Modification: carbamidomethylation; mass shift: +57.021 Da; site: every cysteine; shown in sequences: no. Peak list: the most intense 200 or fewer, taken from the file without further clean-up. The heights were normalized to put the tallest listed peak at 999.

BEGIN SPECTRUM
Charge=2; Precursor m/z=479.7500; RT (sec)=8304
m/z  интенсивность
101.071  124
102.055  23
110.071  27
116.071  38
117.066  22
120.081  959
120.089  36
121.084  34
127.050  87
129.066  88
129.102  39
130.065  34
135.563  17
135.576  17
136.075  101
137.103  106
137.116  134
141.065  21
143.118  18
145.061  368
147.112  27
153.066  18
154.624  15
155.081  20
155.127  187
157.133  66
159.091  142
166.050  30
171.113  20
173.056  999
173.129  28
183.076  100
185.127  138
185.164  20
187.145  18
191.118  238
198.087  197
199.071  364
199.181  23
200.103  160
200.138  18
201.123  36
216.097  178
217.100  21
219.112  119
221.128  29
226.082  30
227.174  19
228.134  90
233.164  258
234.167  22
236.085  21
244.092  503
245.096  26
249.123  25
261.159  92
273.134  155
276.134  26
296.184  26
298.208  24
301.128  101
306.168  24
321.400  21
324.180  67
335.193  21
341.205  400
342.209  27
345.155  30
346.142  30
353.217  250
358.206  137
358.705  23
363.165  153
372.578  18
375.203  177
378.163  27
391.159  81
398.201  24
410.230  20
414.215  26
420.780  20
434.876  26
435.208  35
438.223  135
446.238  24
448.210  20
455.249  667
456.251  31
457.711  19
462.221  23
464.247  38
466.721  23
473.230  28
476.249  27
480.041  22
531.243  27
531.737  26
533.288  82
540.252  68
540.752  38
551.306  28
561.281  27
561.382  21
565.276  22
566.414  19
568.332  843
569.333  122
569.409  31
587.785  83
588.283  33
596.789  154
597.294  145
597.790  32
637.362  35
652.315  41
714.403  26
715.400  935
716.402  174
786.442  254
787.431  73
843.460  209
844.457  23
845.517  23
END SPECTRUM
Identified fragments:
173.056: b1
120.081: F immonium
715.400: y6
568.332: y5
244.092: b2
145.061: a1
786.442: y7
216.097: a2
716.402: y6 M+1
363.165: a3
358.206: y3
569.333: y5 M+1
261.159: y2
228.134: y4^2
391.159: b3
129.102: y1-18
121.084: F immonium M+1
226.082: b2-18
551.306: y5-17
147.112: y1
245.096: b2 M+1
217.100: a2 M+1
Best candidate: (+43.01)-Q(+0.98)AFLPPNK, probability 90%
PTMs: carbamylation on the N-terminus and deamidation on Q1
Precursor mass error: -6.8 ppm
Precursor neutral mass: 957.485 Da

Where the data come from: This one is from Homo sapiens. The peptide ions were fragmented by HCD.